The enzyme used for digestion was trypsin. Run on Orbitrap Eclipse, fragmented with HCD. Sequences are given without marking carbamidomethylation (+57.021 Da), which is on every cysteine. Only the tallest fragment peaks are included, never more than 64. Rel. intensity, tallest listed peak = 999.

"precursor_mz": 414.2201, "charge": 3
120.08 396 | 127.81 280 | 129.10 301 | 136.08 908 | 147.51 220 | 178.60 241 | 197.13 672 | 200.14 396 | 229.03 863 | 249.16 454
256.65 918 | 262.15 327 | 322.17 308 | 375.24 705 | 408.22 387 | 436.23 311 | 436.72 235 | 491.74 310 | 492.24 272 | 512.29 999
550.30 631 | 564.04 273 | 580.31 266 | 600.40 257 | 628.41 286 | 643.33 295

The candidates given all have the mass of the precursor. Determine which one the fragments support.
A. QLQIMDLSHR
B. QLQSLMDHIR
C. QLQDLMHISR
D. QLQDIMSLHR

Candidate C: QLQDLMHISR.

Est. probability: 0.99
Ion assignments: 512.29: y4, 256.65: y4^2+, 375.24: y3, 408.22: prec-18^3+, 262.15: y2, 436.23: y7^2+, 491.74: y8-17^2+, 322.17: y5^2+, 643.33: y5, 580.31: b5-18